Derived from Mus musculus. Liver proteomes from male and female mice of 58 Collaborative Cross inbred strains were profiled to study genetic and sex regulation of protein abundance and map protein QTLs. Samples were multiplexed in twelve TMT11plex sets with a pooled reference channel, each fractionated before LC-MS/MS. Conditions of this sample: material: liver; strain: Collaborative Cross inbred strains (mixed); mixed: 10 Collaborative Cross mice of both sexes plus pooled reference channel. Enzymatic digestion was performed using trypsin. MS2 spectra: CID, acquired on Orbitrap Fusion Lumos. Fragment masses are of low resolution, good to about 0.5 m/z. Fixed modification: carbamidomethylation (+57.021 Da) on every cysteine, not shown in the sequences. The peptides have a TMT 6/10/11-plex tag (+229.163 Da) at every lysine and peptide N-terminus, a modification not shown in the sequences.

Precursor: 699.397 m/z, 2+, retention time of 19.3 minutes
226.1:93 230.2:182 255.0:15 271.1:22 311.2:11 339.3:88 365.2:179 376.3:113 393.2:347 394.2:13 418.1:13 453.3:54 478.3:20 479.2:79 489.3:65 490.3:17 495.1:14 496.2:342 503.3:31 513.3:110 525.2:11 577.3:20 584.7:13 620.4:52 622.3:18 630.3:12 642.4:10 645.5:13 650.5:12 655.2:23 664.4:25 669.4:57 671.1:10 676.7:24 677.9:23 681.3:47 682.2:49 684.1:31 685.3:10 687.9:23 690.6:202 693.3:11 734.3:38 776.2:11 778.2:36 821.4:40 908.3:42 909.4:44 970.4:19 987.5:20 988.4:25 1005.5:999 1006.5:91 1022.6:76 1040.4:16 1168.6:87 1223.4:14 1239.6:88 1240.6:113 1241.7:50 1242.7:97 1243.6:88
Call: YPSSNMLK (firm)
PTMs: only the fixed ones | Elemental formula: C57[13C]8H106N12[15N]2O17S | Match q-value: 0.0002 | From protein: Prospero homeobox protein 1 (Prox1, P48437) | Location: 597-604 | Protein's organism: Mus musculus | Neutral mass: 1396.779 Da | Residues whose order the peaks leave open: P2-S3
What each peak is: {"365.2": "a1", "376.3": "y1", "393.2": "b1", "394.2": "b1+i", "489.3": "y2", "503.3": "y7²⁺", "620.4": "y3", "664.4": "b4", "690.6": "parent-H2O²⁺", "734.3": "y4", "778.2": "b5", "821.4": "y5", "909.4": "b6", "987.5": "y7-H2O", "1005.5": "y7", "1006.5": "y7+i", "1022.6": "b7"}